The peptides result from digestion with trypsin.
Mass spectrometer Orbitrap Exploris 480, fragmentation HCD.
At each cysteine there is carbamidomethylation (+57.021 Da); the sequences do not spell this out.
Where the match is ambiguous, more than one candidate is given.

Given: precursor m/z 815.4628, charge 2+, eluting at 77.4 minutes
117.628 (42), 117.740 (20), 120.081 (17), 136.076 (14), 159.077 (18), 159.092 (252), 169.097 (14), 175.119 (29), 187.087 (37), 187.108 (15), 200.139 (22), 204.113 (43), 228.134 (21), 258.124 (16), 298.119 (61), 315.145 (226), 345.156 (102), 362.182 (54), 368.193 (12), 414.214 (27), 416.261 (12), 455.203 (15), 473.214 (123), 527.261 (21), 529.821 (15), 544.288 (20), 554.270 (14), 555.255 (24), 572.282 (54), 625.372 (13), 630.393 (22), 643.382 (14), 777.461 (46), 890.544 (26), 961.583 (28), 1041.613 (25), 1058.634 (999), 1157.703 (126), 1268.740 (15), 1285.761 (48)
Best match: SAWQVPALFTLLQR (0.99)
Molecular formula: C77H120N20O19 | Monoisotopic mass: 1628.9039 Da | Intensity explained: 88% | Stretches of unproven order: S1-A2, T10-L11, L12-Q13
Annotated peaks:
117.628 42 ?
117.740 20 ?
120.081 17 immonium F
136.076 14 ?
159.077 18 b2
159.092 252 immonium W
169.097 14 internal PA
175.119 29 y1
187.087 37 ?
187.108 15 ?
200.139 22 internal QV-CO
204.113 43 ?
228.134 21 internal QV
258.124 16 internal AW
298.119 61 ?
315.145 226 internal WQ
345.156 102 b3
362.182 54 ?
368.193 12 ?
414.214 27 internal WQV
416.261 12 y3
455.203 15 b4-H2O
473.214 123 b4
527.261 21 ?
529.821 15 y9 2+
544.288 20 a5
554.270 14 b5-H2O
555.255 24 b5-NH3
572.282 54 b5
625.372 13 ?
630.393 22 y5
643.382 14 y11 2+
777.461 46 y6
890.544 26 y7
961.583 28 y8
1041.613 25 y9-NH3
1058.634 999 y9
1157.703 126 y10
1268.740 15 y11-NH3
1285.761 48 y11